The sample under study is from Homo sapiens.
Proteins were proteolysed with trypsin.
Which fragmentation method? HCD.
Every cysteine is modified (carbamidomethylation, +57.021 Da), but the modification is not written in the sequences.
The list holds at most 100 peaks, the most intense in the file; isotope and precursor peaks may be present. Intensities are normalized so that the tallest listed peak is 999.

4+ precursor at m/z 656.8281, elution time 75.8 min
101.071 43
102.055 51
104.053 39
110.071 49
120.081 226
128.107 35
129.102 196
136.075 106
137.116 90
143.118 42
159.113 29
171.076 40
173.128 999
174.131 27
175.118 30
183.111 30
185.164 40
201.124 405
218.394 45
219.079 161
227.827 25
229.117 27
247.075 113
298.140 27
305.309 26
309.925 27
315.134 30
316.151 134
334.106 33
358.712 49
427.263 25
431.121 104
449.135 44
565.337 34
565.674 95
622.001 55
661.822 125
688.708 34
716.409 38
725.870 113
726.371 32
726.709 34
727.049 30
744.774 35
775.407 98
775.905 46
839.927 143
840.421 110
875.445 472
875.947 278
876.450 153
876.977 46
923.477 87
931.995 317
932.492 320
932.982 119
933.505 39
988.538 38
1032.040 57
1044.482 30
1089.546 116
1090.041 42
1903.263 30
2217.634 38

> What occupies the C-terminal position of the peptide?
Arginine, symbol R.

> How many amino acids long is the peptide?
A total of 23 residues.

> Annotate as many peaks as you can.
175.118 y1, 716.409 y6, 358.712 y6^2, 661.822 y11^2, 725.870 y12^2, 775.407 y13^2, 839.927 y14^2, 875.445 y15^2, 931.995 y16^2, 988.538 y17^2, 1032.040 y18^2, 1089.546 y19^2, 201.124 b2, 316.151 b3, 923.477 y16-NH3^2, 183.111 b2-H2O, 298.140 b3-H2O, 173.128 a2, 219.079 int DM-CO, 229.117 int LD, 247.075 int DM, 334.106 int MDS, 427.263 int VKAQ, 449.135 int DMDS, 101.071 immonium Q, 102.055 immonium E, 104.053 immonium M, 136.075 immonium Y, 174.131 a2 13C, 726.371 y12^2 13C, 775.905 y13^2 13C, 875.947 y15^2 13C, 876.450 y15^2 13C2, 932.492 y16^2 13C, 1090.041 y19^2 13C

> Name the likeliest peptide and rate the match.
SLDMDSIIAEVKAQYEDIANRSR
Conf.: strong